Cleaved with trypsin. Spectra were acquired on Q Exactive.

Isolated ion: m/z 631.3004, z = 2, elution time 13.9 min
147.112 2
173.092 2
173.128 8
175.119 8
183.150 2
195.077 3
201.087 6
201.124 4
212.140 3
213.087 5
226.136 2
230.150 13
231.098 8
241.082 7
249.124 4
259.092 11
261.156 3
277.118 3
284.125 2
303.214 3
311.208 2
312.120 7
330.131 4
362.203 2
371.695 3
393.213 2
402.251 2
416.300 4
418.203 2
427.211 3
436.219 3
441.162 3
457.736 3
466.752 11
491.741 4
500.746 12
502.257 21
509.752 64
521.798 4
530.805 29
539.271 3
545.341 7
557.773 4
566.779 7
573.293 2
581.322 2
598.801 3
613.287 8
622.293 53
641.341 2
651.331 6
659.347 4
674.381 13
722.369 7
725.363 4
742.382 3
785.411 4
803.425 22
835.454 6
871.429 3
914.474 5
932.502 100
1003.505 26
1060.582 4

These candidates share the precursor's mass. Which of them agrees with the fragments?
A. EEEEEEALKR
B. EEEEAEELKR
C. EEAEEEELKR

It's C: EEAEEEELKR. Matched b and y ion counts: 7 for A, 9 for B and 11 for C.

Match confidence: confident
Peak assignments: p-H2O++ (622.293) | y8+ (1003.505) | y6+ (803.425) | y8++ (502.257) | y5+ (674.381) | b2+ (259.092) | a2+ (231.098) | y1+ (175.119) | y4+ (545.341) | b2-H2O+ (241.082) | y9++ (566.779) | b3-H2O+ (312.120) | y6-H2O+ (785.411) | b3+ (330.131) | y9-H2O++ (557.773) | y3+ (416.300) | y2+ (303.214) | b4-H2O+ (441.162) | y7-H2O++ (457.736) | y6-H2O++ (393.213)
Probably mixed in: VTKPLASTTTGGK (2+), giving y1+ (147.112) | b2+ (201.124) | y3+ (261.156) | y4+ (362.203) | y7+ (651.331) | y8+ (722.369) | y9+ (835.454) | y10+ (932.502)